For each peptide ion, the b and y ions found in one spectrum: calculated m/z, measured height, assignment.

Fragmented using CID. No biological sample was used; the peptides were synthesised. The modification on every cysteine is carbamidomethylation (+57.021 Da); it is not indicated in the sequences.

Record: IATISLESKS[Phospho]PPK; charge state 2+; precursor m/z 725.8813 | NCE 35
244.166=7% (y2)
286.176=6% (b3)
341.218=100% (y3)
362.175=1% (y6++)
399.260=4% (b4)
472.277=3% (b9++)
483.239=6% (y8++)
486.292=9% (b5)
508.217=18% (y4)
526.755=8% (y9++)
555.776=6% (b10++)
583.297=20% (y10++)
599.376=8% (b6)
604.302=6% (b11++)
633.821=37% (y11++)
636.312=17% (y5)
652.828=7% (b12++)
669.339=46% (y12++)
815.451=5% (b8)
852.386=4% (y7)
943.546=34% (b9)
965.470=14% (y8)
1052.502=17% (y9)
1110.544=15% (b10)
1165.586=2% (y10)
1207.597=4% (b11)
1304.650=1% (b12)
1337.671=1% (y12)

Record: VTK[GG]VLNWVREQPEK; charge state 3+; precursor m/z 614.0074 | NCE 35
201.123=6% (b2)
271.668=2% (b4++)
276.155=1% (y2)
373.208=10% (y3)
385.232=1% (b6++)
393.709=5% (y6++)
443.261=18% (b3)
501.267=7% (y4)
527.806=16% (b8++)
536.283=11% (y8++)
542.330=10% (b4)
593.304=33% (y9++)
605.856=3% (b9++)
630.309=2% (y5)
649.846=49% (y10++)
655.414=7% (b5)
670.378=8% (b10++)
699.380=90% (y11++)
734.407=10% (b11++)
769.457=3% (b6)
782.933=3% (b12++)
786.410=2% (y6)
820.449=100% (y12++)
847.455=8% (b13++)
870.973=51% (y13++)
885.479=2% (y7)

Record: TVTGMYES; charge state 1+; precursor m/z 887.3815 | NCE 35
398.156=7% (y3)
490.233=18% (b5)
529.196=4% (y4)
586.218=8% (y5)
653.296=37% (b6)
687.265=100% (y6)
782.339=76% (b7)

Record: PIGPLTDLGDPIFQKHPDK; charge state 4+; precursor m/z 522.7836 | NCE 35
211.144=1% (b2)
268.166=2% (b3)
365.218=2% (b4)
370.542=9% (y9+++)
376.706=1% (y6++)
408.884=2% (y10+++)
427.891=2% (y11+++)
450.240=3% (y7++)
465.586=14% (y12+++)
478.302=15% (b5)
496.251=4% (y4)
503.928=26% (y13+++)
506.782=4% (y8++)
537.611=6% (y14+++)
555.309=29% (y9++)
577.314=1% (b16+++)
579.350=6% (b6)
607.656=1% (y16+++)
609.665=1% (b17+++)
612.822=18% (y10++)
624.346=2% (y5)
626.663=4% (y17+++)
641.333=100% (y11++)
648.007=2% (b18+++)
664.358=1% (y18+++)
694.377=29% (b7)
697.875=20% (y12++)
755.388=28% (y13++)
805.912=3% (y14++)

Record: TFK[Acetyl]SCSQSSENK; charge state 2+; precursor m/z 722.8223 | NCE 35
249.123=3% (b2)
261.156=5% (y2)
390.198=3% (y3)
419.229=20% (b3)
477.230=11% (y4)
506.261=5% (b4)
564.262=20% (y5)
598.764=100% (y10++)
666.292=12% (b5)
672.298=5% (y11++)
692.321=8% (y6)
753.324=2% (b6)
779.353=17% (y7)
881.382=8% (b7)
939.384=23% (y8)
968.414=6% (b8)
1026.416=78% (y9)
1055.446=2% (b9)
1184.489=6% (b10)
1196.521=22% (y10)
1298.532=4% (b11)

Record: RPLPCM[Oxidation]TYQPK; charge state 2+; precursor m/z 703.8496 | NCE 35
244.166=30% (y2)
254.161=3% (b2)
367.245=9% (b3)
372.224=2% (y3)
386.186=3% (b6++)
436.710=2% (b7++)
464.298=2% (b4)
472.204=2% (y7++)
518.241=5% (b8++)
520.731=3% (y8++)
535.287=4% (y4)
577.273=2% (y9++)
582.270=7% (b9++)
624.329=5% (b5)
625.799=3% (y10++)
630.797=4% (b10++)
636.335=4% (y5)
771.364=3% (b6)
872.412=6% (b7)
1035.475=15% (b8)
1040.454=7% (y8)
1153.538=3% (y9)
1163.534=100% (b9)
1250.591=6% (y10)

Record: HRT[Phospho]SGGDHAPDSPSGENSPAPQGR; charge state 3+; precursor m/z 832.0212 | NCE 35
238.094=1% (b3++)
264.648=2% (y5++)
294.167=14% (b2)
310.121=2% (b5++)
313.174=7% (y6++)
338.632=1% (b6++)
356.690=2% (y7++)
360.199=6% (y3)
396.145=7% (b7++)
413.712=4% (y8++)
457.252=57% (y4)
464.675=30% (b8++)
475.181=10% (b3)
478.233=10% (y9++)
500.193=37% (b9++)
506.744=3% (y10++)
528.289=14% (y5)
548.720=10% (b10++)
550.260=1% (y11++)
562.213=3% (b4)
598.786=25% (y12++)
606.233=87% (b11++)
619.235=8% (b5)
625.342=73% (y6)
642.302=53% (y13++)
649.749=15% (b12++)
676.256=10% (b6)
698.276=6% (b13++)
712.374=34% (y7)
741.792=11% (b14++)
748.342=88% (y15++)
770.302=8% (b15++)
783.861=75% (y16++)
791.283=100% (b7)
826.417=4% (y8)
834.824=4% (b16++)
852.390=53% (y17++)
891.845=9% (b17++)
928.342=26% (b8)
935.361=22% (b18++)
938.414=4% (y19++)
955.459=11% (y9)
966.925=4% (y20++)
983.887=9% (b19++)
999.379=71% (b9)
1010.441=10% (y21++)
1012.481=23% (y10)
1019.406=21% (b20++)
1067.932=6% (b21++)
1096.432=1% (b10)
1099.513=14% (y11)
1100.948=9% (y22++)
1131.962=17% (b22++)
1160.472=11% (b23++)
1178.999=10% (y23++)
1196.565=60% (y12)
1211.459=8% (b11)
1283.597=62% (y13)
1398.624=2% (y14)
1495.677=36% (y15)
1566.714=4% (y16)